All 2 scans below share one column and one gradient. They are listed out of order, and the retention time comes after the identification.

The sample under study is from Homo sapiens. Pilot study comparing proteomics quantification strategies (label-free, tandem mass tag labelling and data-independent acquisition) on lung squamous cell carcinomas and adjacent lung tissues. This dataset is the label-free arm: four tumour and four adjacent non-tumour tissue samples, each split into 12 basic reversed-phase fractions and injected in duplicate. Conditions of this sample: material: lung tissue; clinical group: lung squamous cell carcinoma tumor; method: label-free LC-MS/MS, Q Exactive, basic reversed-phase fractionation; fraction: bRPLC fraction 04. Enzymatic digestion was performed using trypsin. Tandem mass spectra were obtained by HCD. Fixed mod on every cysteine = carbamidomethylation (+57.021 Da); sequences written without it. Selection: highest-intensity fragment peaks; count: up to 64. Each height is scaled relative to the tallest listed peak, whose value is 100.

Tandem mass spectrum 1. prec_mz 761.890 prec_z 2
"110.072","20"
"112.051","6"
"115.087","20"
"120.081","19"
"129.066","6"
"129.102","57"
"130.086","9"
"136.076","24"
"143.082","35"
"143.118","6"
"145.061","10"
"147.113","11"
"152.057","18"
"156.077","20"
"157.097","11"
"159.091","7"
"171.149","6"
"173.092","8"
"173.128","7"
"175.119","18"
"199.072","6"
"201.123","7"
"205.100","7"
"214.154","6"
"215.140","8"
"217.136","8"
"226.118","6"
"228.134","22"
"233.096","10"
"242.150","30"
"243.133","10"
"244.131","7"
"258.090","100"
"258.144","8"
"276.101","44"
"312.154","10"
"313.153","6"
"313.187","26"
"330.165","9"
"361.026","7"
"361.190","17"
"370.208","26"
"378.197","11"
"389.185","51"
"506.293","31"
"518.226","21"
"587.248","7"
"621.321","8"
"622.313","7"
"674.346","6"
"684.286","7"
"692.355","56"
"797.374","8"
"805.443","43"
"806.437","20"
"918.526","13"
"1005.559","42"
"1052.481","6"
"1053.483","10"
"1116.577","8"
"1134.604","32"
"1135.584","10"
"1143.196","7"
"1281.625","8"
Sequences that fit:
- [Carbamyl]-TMLESLIADKSGSK (prob. 99%)
Interpreted peaks:
"110.072","20" unknown
"112.051","6" unknown
"115.087","20" unknown
"120.081","19" unknown
"129.066","6" unknown
"129.102","57" y1-H2O
"130.086","9" y1-NH3
"136.076","24" unknown
"143.082","35" unknown
"143.118","6" unknown
"145.061","10" b1
"147.113","11" y1
"152.057","18" unknown
"156.077","20" unknown
"157.097","11" unknown
"159.091","7" unknown
"171.149","6" unknown
"173.092","8" unknown
"173.128","7" SL-CO internal
"175.119","18" unknown
"199.072","6" unknown
"201.123","7" SL internal
"205.100","7" unknown
"214.154","6" unknown
"215.140","8" LE-CO internal
"217.136","8" unknown
"226.118","6" unknown
"228.134","22" unknown
"233.096","10" unknown
"242.150","30" unknown
"243.133","10" LE internal
"244.131","7" DK internal
"258.090","100" b2-H2O
"258.144","8" unknown
"276.101","44" b2
"312.154","10" LES-H2O internal
"313.153","6" unknown
"313.187","26" unknown
"330.165","9" LES internal
"361.026","7" unknown
"361.190","17" a3
"370.208","26" unknown
"378.197","11" y4
"389.185","51" b3
"506.293","31" y5
"518.226","21" b4
"587.248","7" b5-H2O
"621.321","8" y6
"622.313","7" unknown
"674.346","6" y7-H2O
"684.286","7" unknown
"692.355","56" y7
"797.374","8" unknown
"805.443","43" y8
"806.437","20" unknown
"918.526","13" y9
"1005.559","42" y10
"1052.481","6" unknown
"1053.483","10" unknown
"1116.577","8" unknown
"1134.604","32" y11
"1135.584","10" unknown
"1143.196","7" unknown
"1281.625","8" unknown
RT (min): 49.5

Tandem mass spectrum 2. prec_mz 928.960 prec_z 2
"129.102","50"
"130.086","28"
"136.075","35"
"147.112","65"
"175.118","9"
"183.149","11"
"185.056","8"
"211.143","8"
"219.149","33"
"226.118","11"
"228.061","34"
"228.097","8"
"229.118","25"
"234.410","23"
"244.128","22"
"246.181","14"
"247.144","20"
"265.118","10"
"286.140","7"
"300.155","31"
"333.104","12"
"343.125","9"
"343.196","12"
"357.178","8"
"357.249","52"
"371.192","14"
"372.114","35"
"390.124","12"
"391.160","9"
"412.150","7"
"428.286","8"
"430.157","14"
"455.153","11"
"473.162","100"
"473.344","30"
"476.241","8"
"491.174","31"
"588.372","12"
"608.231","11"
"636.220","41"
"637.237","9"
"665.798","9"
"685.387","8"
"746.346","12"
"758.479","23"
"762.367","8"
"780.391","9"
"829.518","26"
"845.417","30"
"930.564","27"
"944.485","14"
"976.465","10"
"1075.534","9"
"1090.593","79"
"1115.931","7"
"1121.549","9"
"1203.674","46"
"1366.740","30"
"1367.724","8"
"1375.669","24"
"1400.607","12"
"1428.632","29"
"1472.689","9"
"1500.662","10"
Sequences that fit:
- [Carbamyl]-SDSGTYICTAGIDKVVK (prob. 99%)
Interpreted peaks:
"129.102","50" y1-H2O
"130.086","28" y1-NH3
"136.075","35" Y immonium
"147.112","65" y1
"175.118","9" unknown
"183.149","11" unknown
"185.056","8" unknown
"211.143","8" unknown
"219.149","33" unknown
"226.118","11" unknown
"228.061","34" b2-H2O
"228.097","8" unknown
"229.118","25" ID internal
"234.410","23" unknown
"244.128","22" DK internal
"246.181","14" y2
"247.144","20" unknown
"265.118","10" TY internal
"286.140","7" GID internal
"300.155","31" unknown
"333.104","12" b3
"343.125","9" unknown
"343.196","12" DKV internal
"357.178","8" AGID internal
"357.249","52" unknown
"371.192","14" unknown
"372.114","35" b4-H2O
"390.124","12" b4
"391.160","9" unknown
"412.150","7" unknown
"428.286","8" unknown
"430.157","14" unknown
"455.153","11" unknown
"473.162","100" b5-H2O
"473.344","30" y4
"476.241","8" unknown
"491.174","31" b5
"588.372","12" y5
"608.231","11" unknown
"636.220","41" b6-H2O
"637.237","9" unknown
"665.798","9" unknown
"685.387","8" unknown
"746.346","12" unknown
"758.479","23" y7
"762.367","8" unknown
"780.391","9" unknown
"829.518","26" y8
"845.417","30" unknown
"930.564","27" y9
"944.485","14" unknown
"976.465","10" unknown
"1075.534","9" unknown
"1090.593","79" y10
"1115.931","7" unknown
"1121.549","9" unknown
"1203.674","46" y11
"1366.740","30" y12
"1367.724","8" unknown
"1375.669","24" unknown
"1400.607","12" unknown
"1428.632","29" unknown
"1472.689","9" unknown
"1500.662","10" unknown
RT (min): 33.2